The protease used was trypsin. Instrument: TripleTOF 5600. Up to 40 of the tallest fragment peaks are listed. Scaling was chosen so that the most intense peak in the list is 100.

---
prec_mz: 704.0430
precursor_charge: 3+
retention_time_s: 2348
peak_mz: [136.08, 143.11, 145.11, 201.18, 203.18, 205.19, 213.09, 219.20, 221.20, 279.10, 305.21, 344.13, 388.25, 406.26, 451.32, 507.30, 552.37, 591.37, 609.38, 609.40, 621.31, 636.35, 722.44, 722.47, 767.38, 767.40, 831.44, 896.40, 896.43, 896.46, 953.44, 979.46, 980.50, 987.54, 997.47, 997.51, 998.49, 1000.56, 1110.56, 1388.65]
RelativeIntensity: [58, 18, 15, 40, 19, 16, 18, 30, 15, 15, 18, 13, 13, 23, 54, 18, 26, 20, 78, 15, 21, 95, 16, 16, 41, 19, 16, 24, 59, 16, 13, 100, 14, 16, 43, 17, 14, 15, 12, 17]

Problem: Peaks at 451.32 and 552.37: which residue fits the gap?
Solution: Gap of 101.05 observed, consistent with residue mass 101.05 for threonine (T).

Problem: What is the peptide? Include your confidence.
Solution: (itraq8)-TTEMETIYDLGTK(itraq8) - confident, 99%

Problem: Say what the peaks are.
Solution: 451.32 -> y1; 552.37 -> y2; 609.38 -> y3; 722.47 -> y4; 1000.56 -> y6; 406.26 -> b1; 507.30 -> b2; 636.35 -> b3; 767.40 -> b4; 896.43 -> b5; 997.47 -> b6; 1110.56 -> b7; 1388.65 -> b9; 591.37 -> y3-H2O; 979.46 -> b6-H2O; 136.08 -> Y immonium; 305.21 -> whole tag

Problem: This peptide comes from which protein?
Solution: RuvB-like helicase (RUVBL2, A0ABI7YDC1), residues 165 to 177.

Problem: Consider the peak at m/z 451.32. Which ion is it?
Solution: The peak at m/z 451.32 belongs to y1, i.e. the last residue (K), charge 1+.

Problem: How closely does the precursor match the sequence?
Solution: The deviation from the calculated m/z of 704.0448 is -2.5 ppm.